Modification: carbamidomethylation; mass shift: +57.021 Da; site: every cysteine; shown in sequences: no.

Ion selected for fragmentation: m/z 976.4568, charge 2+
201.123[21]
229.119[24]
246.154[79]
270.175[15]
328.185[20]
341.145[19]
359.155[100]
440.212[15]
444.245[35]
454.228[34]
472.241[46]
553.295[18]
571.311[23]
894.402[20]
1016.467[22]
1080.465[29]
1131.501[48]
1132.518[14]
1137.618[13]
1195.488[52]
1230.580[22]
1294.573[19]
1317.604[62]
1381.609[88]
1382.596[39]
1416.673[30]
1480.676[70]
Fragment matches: 359.155 [b4]; 1381.609 [y12]; 246.154 [y2]; 1480.676 [y13]; 1317.604 [y12-64]; 1195.488 [y10]; 1131.501 [y10-64]; 472.241 [b5]; 444.245 [a5]; 454.228 [b5-18]; 1416.673 [y13-64]; 1080.465 [y9]; 229.119 [int DI]; 571.311 [b6]; 1230.580 [y11-64]; 201.123 [int TV]; 894.402 [y8]; 328.185 [int VDI]; 1294.573 [y11]; 341.145 [b4-18]; 553.295 [b6-18]
Best hit: SGVDIVSVDWTVDM[Oxidation]ADAR, 90%
PTMs: oxidation on M14 | Molecular formula: C82H130N22O31S | Theoretical neutral mass: 1950.8993 Da | Precursor error: -0.1 ppm | Share of listed intensity explained: 88% | Bonds covered: 8 of 17 | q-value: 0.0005 | Residues whose order the peaks leave open: S1-D4, T11-D16, A17-R18

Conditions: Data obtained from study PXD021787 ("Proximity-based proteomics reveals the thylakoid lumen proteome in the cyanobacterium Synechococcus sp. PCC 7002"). The study's record names Synechococcus sp. and Picosynechococcus sp. PCC 7002. In vivo biotin-phenol/H2O2 labelling, bead-beating lysis in RIPA buffer, streptavidin bead enrichment, on-bead trypsin digestion, STAGE-tip desalting; nanoLC on BEH C18 with a 160 min gradient, Q Exactive HF-X top-12 DDA; MaxQuant LFQ. The sample: strain: PCC 7002; material: cells; medium: A+ medium, 37 °C, continuous light; treatment: biotin-phenol 2.5 mM 30 min then H2O2 10 mM 1 min (APEX2 labelling); extract: streptavidin enrichment of biotinylated proteins, on-bead trypsin digest. Digestion enzyme: trypsin. Spectrometer: Q Exactive HF-X. Peaks come from MaxQuant's processed lists, in which most multiply charged fragments are given as 1+.